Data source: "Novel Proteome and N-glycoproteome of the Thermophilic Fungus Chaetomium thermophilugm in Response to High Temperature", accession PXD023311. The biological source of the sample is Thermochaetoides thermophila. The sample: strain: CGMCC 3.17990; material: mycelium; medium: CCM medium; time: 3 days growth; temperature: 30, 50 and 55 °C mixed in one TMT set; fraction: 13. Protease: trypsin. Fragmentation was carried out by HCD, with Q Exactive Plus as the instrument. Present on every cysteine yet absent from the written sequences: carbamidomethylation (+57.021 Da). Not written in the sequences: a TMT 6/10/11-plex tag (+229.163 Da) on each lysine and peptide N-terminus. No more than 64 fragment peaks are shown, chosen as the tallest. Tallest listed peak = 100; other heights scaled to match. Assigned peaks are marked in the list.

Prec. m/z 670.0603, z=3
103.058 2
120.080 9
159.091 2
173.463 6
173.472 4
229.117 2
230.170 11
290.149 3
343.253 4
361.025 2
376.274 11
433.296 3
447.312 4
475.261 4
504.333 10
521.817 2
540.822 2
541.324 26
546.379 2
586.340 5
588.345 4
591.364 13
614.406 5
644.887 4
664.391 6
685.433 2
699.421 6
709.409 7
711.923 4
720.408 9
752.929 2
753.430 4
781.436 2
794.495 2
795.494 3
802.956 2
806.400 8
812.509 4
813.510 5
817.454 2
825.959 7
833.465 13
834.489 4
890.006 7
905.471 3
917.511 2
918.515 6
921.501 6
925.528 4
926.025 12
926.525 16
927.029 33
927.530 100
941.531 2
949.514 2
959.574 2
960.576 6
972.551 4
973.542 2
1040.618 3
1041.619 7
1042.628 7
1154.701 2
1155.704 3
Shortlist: unassigned